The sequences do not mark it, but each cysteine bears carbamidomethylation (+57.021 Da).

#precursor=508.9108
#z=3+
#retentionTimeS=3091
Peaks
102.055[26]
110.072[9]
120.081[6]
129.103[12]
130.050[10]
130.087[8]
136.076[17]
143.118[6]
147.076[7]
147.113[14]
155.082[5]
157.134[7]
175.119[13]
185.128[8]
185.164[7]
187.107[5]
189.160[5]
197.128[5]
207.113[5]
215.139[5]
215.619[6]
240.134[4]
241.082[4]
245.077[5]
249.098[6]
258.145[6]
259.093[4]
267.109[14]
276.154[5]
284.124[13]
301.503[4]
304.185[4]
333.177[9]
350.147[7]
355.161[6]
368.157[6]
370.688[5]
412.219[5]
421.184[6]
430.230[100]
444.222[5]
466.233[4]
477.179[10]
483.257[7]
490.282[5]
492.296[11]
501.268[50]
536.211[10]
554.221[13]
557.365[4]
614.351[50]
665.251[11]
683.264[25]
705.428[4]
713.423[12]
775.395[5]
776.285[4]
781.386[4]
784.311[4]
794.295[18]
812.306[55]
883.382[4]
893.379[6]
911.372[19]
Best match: EHTADEEVIAPGEK
Estimated probability: 99%
Calculated monoisotopic mass: 1523.7104 Da
Share of listed intensity explained: 77%
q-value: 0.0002
Precursor neutral mass: 1523.711 Da
Residues the ladder does not order: E1-H2, A4-D5
Identified fragments:
430.23: y4
812.31: b7
501.27: y5
614.35: y6
102.06: a1
683.26: b6
911.37: b8
794.30: b7-H2O
267.11: b2
147.11: y1
284.12: internal PGE
554.22: b5
713.42: y7
129.10: y1-H2O
665.25: b6-H2O
536.21: b5-H2O
333.18: y3
110.07: imm(H)
130.09: y1-NH3
185.13: internal IA
483.26: y5-H2O
157.13: internal IA-CO
350.15: b3-H2O
258.15: y2-H2O
355.16: internal APGE
421.18: b4-H2O
215.62: y4 2+
368.16: b3
249.10: b2-H2O
412.22: y4-H2O
276.15: y2
155.08: internal PG
245.08: internal DE
784.31: a7
883.38: a8
241.08: internal EE-H2O
259.09: internal EE

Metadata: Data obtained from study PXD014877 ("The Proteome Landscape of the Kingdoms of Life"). Sample conditions: organism: Gallus gallus; fraction: high-pH fraction 7. Cleavage enzyme: trypsin. Data were collected with HCD fragmentation on Q Exactive.